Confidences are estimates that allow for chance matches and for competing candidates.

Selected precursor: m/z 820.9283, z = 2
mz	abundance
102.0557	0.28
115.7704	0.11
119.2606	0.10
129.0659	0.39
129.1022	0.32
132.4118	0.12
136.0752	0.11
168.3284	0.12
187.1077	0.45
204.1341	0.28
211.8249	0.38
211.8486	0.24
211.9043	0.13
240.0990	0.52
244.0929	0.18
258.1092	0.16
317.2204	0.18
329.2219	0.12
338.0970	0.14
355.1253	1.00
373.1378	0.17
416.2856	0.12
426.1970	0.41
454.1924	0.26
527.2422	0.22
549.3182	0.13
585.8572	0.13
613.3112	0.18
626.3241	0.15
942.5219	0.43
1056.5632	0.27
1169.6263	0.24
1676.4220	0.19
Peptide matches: {"EQDVINPATQEVLGK": "99%"}
Mods: none | Calculated mass: 1639.8417 Da | Precursor mass error: +0.2 ppm | Backbone bonds with an ion: 7 of 14 | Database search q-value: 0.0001 | From protein: NAD-dependent succinate-semialdehyde dehydrogenase (gabD4, Q0JZI5)
Ions assigned:
y_2	204.13
y_3	317.22
y_4	416.29
y_9	942.52
y_10	1056.56
b_2	258.11
b_3	373.14
y_1-H2O	129.10
y_2-NH3	187.11
b_2-H2O	240.10
b_3-H2O	355.13
b_4-H2O	454.19
a_1	102.06
int. QD	244.09
int. PATQE	527.24

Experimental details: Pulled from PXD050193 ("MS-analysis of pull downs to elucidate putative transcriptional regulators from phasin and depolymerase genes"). The sample derives from Cupriavidus necator H16. Conditions of this sample: strain: Re2058/pCB113 (derived from H16); material: promoter pull-down eluate from crude protein extract; medium: mineral salts medium with canola oil and urea; treatment: promoter DNA pull-down. The protease here was trypsin. Mass spectrometer used: Q Exactive HF. Fragment m/z values are singly charged equivalents where a charge could be assigned, and as recorded otherwise.